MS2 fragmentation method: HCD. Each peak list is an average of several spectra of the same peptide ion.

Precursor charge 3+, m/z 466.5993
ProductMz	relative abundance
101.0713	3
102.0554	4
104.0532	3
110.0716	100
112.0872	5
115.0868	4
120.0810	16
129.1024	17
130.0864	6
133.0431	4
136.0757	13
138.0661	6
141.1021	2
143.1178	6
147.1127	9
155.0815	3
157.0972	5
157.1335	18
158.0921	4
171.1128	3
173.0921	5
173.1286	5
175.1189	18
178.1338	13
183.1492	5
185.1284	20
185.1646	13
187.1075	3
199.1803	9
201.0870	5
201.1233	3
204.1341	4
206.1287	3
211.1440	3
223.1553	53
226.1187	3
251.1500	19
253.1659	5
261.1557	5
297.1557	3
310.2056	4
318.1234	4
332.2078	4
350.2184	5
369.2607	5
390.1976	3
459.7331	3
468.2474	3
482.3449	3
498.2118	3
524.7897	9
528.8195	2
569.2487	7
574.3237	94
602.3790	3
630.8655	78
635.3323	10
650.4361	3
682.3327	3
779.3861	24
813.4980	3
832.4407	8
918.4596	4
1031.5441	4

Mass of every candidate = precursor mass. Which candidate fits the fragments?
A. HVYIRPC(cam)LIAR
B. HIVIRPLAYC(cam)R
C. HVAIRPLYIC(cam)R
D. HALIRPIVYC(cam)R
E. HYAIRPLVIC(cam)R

The answer is B.

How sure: very high
Matched peaks: 175.1189 -> y1, 498.2118 -> y3, 569.2487 -> y4, 682.3327 -> y5, 779.3861 -> y6, 390.1976 -> y6 2+, 468.2474 -> y7 2+, 524.7897 -> y8 2+, 574.3237 -> y9 2+, 630.8655 -> y10 2+, 251.1500 -> b2, 350.2184 -> b3, 310.2056 -> b5 2+, 158.0921 -> y1-NH3, 318.1234 -> y2-NH3, 918.4596 -> y7-NH3, 459.7331 -> y7-NH3 2+, 1031.5441 -> y8-NH3, 332.2078 -> b3-H2O, 602.3790 -> b5-NH3, 223.1553 -> a2, 157.1335 -> internal LA-CO, 183.1492 -> internal PL-CO, 185.1284 -> internal LA, 211.1440 -> internal PL, 369.2607 -> internal VIR, 482.3449 -> internal IVIR, 110.0716 -> Imm-H, 112.0872 -> Imm-R-NH3, 133.0431 -> Imm-C(cam), 136.0757 -> Imm-Y